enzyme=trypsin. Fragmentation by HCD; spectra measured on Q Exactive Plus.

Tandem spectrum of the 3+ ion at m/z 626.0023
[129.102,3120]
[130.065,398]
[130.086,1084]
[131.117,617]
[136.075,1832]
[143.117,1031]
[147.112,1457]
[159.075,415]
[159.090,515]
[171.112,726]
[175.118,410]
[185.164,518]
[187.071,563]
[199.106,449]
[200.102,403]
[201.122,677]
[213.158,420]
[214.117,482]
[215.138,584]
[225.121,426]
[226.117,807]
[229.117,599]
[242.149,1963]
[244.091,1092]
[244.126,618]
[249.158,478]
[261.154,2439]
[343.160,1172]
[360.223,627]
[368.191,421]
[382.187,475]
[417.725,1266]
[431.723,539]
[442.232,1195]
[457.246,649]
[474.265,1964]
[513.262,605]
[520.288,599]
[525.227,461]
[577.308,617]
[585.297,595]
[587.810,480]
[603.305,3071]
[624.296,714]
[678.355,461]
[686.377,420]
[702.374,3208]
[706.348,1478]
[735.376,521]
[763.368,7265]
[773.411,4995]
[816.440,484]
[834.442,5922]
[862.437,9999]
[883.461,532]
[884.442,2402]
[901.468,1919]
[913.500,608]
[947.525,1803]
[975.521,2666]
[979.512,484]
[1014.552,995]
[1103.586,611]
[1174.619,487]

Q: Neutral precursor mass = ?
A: The expression (m/z − 1.00728) × 3 evaluates to 1874.985 Da.

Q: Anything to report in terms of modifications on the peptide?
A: Yes. Mods: deamidation on Q6.

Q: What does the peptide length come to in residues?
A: It has 17 residues.

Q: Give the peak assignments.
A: 147.112 y1; 261.154 y2; 360.223 y3; 474.265 y4; 603.305 y5; 702.374 y6; 773.411 y7; 901.468 y8; 1014.552 y9; 520.288 b4; 577.308 b5; 706.348 b6; 763.368 b7; 382.187 b7++; 862.437 b8; 431.723 b8++; 975.521 b9; 1103.586 b10; 1174.619 b11; 587.810 b11++; 129.102 y1-H2O; 130.086 y1-NH3; 244.126 y2-NH3; 585.297 y5-H2O; 883.461 y8-H2O; 884.442 y8-NH3; 442.232 y8-H2O++; 678.355 a6; 735.376 a7; 834.442 a8; 947.525 a9; 143.117 internal-LG-CO; 159.075 internal-GQ(deam)-CO; 171.112 internal-LG; 185.164 internal-VL-CO; 187.071 internal-GQ(deam); 200.102 internal-QA; 201.122 internal-VE-CO; 213.158 internal-VL; 214.117 internal-NV; 229.117 internal-VE; 242.149 internal-LQ; 244.091 internal-EN; 343.160 internal-VEN; 136.075 imm Y

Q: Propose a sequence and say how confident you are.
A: SRYLGQ(deam)GVLQAVENVNK
Confidence in the match: 99%

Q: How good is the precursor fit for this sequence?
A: Error in ppm: 0.0 (calculated m/z 626.0023).

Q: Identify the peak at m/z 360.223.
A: It is y3 at m/z 360.223: the last 3 residues (VNK), charge 1+.

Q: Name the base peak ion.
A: Peak m/z 862.437 -> b8: the first 8 residues (SRYLGQGV), charge 1+.

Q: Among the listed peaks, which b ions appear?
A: b4, b5, b6, b7, b8, b9, b10 and b11.